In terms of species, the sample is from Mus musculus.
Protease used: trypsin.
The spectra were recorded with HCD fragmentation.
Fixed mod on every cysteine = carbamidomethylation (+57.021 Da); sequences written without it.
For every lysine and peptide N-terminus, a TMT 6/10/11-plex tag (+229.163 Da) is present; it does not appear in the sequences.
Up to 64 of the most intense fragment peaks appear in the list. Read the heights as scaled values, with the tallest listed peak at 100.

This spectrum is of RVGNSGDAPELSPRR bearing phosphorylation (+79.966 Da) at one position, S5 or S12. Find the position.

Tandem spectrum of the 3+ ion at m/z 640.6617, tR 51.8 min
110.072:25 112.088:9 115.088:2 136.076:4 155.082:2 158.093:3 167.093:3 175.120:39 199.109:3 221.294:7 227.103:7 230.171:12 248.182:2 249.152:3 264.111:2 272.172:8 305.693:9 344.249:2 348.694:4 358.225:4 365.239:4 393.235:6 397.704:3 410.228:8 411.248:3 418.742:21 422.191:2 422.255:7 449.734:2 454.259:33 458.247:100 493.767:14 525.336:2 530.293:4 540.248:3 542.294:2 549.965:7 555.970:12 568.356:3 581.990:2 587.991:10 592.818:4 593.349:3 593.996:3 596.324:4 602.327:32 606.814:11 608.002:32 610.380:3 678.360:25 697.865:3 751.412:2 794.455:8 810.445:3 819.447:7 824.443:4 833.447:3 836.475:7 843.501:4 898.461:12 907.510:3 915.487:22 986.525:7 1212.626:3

Result: site S12, RVGNSGDAPELS(ph)PRR. Modification at S12 explains b7 2+ at 458.247, b8 2+ at 493.767 and b7 at 915.487; modification at S5 does not.

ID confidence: very strong
Fragment annotation: 175.12 (y1) | 915.49 (b7) | 458.25 (b7 2+) | 986.53 (b8) | 493.77 (b8 2+) | 542.29 (b9 2+) | 1212.63 (b10) | 606.81 (b10 2+) | 158.09 (y1-NH3) | 411.25 (y3-NH3) | 249.15 (y4-H3PO4 2+) | 610.38 (y5-H3PO4) | 305.69 (y5-H3PO4 2+) | 836.48 (y7-H3PO4) | 418.74 (y7-H3PO4 2+) | 907.51 (y8-H3PO4) | 454.26 (y8-H3PO4 2+) | 525.34 (b3-NH3) | 898.46 (b7-NH3) | 449.73 (b7-NH3 2+) | 697.87 (b12-H3PO4 2+) | 824.44 (b14-H3PO4 2+) | 608.00 (prec-H3PO4 3+) | 199.11 (internal PE-CO) | 227.10 (internal PE) | 112.09 (imm(R-NH3)) | 230.17 (whole tag)